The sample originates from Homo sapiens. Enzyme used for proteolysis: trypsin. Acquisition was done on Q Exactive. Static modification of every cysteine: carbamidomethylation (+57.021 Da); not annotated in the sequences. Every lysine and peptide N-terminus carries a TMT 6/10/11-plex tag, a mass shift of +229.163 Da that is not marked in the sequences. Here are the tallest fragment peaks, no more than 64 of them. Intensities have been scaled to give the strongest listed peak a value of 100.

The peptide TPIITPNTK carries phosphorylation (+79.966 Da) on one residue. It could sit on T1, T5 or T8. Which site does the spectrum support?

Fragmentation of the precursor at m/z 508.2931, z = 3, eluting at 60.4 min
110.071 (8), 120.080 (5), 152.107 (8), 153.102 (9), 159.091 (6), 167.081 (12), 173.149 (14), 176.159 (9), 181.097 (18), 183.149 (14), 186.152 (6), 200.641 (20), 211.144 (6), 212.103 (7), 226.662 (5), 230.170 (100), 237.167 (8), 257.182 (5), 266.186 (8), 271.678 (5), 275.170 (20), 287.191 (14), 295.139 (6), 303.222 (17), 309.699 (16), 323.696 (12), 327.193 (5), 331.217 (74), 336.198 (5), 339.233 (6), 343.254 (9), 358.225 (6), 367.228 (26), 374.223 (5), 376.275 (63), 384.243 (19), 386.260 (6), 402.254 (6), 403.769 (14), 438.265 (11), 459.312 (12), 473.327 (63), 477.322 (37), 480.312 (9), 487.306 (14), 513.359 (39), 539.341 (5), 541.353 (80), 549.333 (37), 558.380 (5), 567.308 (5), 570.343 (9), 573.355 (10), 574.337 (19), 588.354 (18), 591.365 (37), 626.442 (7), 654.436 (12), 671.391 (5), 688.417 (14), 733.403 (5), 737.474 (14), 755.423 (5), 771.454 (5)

The position is T5, as in TPIIT[+79.9663]PNTK. The fragment evidence, y2 at 477.322, y3 at 591.365 and y4 at 688.417, agrees with T5 but not with T8. The fragment evidence, b1 at 331.217, b3 at 541.353 and b4 at 654.436, agrees with T5 but not with T1.

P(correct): 0.99
Explained peaks: 376.275 (y1), 477.322 (y2), 591.365 (y3), 688.417 (y4), 331.217 (b1), 541.353 (b3), 654.436 (b4), 459.312 (y2-H2O), 573.355 (y3-H2O), 574.337 (y3-NH3), 671.391 (y4-NH3), 336.198 (y4-NH3 2+), 771.454 (y5-H3PO4), 737.474 (b5-H3PO4), 303.222 (a1), 513.359 (a3), 626.442 (a4), 183.149 (PI-CO internal), 211.144 (PI internal), 212.103 (PN internal), 230.170 (intact tag)